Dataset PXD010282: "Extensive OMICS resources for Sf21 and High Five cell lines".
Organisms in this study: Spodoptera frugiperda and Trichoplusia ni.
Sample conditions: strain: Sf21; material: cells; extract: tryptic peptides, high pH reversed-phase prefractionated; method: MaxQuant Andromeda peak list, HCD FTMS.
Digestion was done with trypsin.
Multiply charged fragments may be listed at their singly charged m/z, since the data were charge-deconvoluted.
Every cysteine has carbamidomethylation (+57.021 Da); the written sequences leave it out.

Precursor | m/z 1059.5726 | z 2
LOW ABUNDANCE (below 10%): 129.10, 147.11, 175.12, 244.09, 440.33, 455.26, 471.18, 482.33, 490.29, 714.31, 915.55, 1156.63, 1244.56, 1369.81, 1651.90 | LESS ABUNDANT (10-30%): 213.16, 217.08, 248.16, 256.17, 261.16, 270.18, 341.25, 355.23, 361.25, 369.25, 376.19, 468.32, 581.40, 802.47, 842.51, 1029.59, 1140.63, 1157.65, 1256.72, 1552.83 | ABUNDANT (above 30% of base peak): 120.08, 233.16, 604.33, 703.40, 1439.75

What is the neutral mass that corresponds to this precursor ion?
Result 2117.131 Da; calc: (m/z − 1.00728) × 2.

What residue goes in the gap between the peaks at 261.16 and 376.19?
The gap amounts to 115.03; the matching residue is aspartate (D) at residue mass 115.03.

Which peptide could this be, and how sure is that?
FIDTNGTIVQNLVVNEITK
Confidence in the match: confident
Next best: none close

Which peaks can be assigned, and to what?
233.16: a_2, 120.08: F immonium, 703.40: y_6, 604.33: y_5, 1256.72: y_11, 261.16: b_2, 1157.65: y_10, 248.16: y_2, 802.47: y_7, 1029.59: y_9, 376.19: b_3, 1140.63: y_10-NH3, 217.08: int(DT), 213.16: int(IV), 361.25: y_3, 1369.81: y_12, 129.10: y_1-H2O, 455.26: int(IVQN), 147.11: y_1, 490.29: y_4, 244.09: int(NE), 915.55: y_8

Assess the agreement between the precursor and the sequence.
The calculated m/z comes out at 1059.5757, for an error of -2.9 ppm.

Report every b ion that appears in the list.
b2 and b3.

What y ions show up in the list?
y1, y2, y3, y4, y5, y6, y7, y8, y9, y10, y11 and y12.